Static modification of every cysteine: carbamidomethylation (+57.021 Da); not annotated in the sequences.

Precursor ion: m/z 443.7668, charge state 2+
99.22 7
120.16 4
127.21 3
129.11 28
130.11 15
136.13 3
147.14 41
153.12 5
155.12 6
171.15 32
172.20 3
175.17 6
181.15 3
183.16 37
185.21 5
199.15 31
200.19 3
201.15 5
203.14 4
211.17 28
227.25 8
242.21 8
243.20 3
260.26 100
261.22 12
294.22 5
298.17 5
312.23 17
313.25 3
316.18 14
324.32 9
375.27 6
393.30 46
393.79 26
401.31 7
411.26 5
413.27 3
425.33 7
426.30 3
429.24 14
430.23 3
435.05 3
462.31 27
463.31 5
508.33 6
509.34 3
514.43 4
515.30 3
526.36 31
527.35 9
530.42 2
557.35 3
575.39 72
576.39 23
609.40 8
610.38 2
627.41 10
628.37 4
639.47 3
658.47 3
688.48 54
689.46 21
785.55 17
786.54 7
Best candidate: TPILSDIK (99%)
PTMs: none
Molecular formula: C40H71N9O13
Monoisotopic mass: 885.5171 Da
Bonds covered: 7 of 7
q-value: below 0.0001
Protein match: LTD domain-containing protein (Nmar_0616, A9A383)
Protein positions: 120-127
Measured neutral mass: 885.519 Da
Residues whose order the peaks leave open: none
Fragment assignments:
  260.26 y2
  575.39 y5
  688.48 y6
  393.30 y7^2
  147.14 y1
  171.15 a2
  199.15 b2
  129.11 y1-H2O
  462.31 y4
  576.39 y5+i
  689.46 y6+i
  312.23 b3
  785.55 y7
  627.41 b6
  609.40 b6-H2O
  242.21 y2-H2O
  425.33 b4
  786.54 y7+i
  375.27 y3
  294.22 b3-H2O
  463.31 y4+i
  628.37 b6+i
  557.35 y5-H2O
  181.15 b2-H2O
  610.38 b6-H2O+i

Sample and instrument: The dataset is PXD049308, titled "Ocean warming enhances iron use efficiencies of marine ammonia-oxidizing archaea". Sample organism: Nitrosopumilus maritimus SCM1. Conditions of this sample: strain: SCM1; material: whole cells; medium: trace metal clean medium with 1 mM ammonia. Digestion of the proteins employed trypsin. The mass spectrometer was Orbitrap Fusion. Expect fragment mass errors of up to 0.5 m/z.